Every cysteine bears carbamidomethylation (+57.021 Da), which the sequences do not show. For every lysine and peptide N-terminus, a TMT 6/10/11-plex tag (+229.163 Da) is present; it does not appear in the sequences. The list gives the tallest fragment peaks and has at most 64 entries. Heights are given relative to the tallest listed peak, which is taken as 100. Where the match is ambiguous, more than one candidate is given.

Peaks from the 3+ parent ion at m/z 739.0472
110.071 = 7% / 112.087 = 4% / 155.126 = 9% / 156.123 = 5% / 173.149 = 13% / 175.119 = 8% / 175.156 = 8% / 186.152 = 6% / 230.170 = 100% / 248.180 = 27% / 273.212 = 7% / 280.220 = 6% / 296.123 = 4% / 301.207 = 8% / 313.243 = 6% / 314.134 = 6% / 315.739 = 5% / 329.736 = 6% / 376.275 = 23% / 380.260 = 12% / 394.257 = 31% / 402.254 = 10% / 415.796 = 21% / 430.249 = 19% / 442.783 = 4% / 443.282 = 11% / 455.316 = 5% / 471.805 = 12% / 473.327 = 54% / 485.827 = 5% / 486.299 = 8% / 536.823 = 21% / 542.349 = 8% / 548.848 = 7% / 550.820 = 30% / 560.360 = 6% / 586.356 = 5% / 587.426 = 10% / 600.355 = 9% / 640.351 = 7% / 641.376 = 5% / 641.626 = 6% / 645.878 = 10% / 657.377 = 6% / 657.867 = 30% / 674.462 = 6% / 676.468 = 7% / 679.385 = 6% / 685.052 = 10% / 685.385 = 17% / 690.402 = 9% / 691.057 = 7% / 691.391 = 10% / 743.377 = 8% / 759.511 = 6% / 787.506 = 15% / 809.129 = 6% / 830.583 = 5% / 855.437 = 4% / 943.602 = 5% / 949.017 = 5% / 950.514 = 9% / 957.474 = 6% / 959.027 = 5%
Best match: KAEPSEVDM(ox)NS(ph)PK
Confidence: 0.99
PTMs: oxidation on M9 and phosphorylation on S11
Bonds covered: 10 of 12
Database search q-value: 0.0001
Neutral mass: 2214.120 Da
Fragment annotation: 230.170 (intact tag), 296.123 (internal-EPS-18), 314.134 (internal-EPS), 329.736 (b2^2), 376.275 (y1), 394.257 (b3^2), 442.783 (b4^2), 455.316 (y2-18), 473.327 (y2), 486.299 (b5^2), 542.349 (y3-98), 550.820 (b6^2), 587.426 (b1), 600.355 (b7^2), 657.867 (b8^2), 759.511 (a3), 787.506 (b3)

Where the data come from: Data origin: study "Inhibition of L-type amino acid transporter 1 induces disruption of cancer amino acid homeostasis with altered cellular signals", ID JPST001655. Derived from Homo sapiens. Conditions of this sample: material: biliary tract cancer cells; strain: KKU-100; time: 15 min; extract: Fe(III)-IMAC phosphopeptide enrichment. The digest was prepared with trypsin. Instrument: Q Exactive.